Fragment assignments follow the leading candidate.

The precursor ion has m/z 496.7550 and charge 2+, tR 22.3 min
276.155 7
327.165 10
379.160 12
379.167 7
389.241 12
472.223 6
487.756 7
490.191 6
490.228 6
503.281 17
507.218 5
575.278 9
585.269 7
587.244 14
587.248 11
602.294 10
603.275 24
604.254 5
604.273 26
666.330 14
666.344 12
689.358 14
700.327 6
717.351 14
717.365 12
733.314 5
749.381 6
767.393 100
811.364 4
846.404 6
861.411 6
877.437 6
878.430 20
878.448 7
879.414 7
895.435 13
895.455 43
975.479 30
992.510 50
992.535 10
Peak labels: 276.16 is y2 +EK; 389.24 is y3 +I; 503.28 is y4 +N; 666.34 is y5 +Y; 767.39 is y6 +T; 895.46 is y7 +Q; 327.17 is b3 +PQT; 490.23 is b4 +Y; 604.27 is b5 +N; 717.35 is b6 +I; 846.40 is b7 +E; 749.38 is y6-H2O; 877.44 is y7-H2O; 878.43 is y7-NH3; 472.22 is b4-H2O; 587.25 is b5-NH3; 700.33 is b6-NH3; 689.36 is a6; 379.16 is int(TYN); 507.22 is int(QTYN)
Peptide matches:
  PQTYNIEK [0.99]
Calculated mass: 991.4975 Da
Matched intensity: 58%
Measured neutral mass: 991.495 Da
Specificity: one end was not made by the enzyme

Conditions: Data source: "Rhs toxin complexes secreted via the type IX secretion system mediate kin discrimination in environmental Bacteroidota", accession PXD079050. The sample comes from Chryseobacterium nematophagum. The digest was prepared with trypsin. The instrument used was timsTOF HT.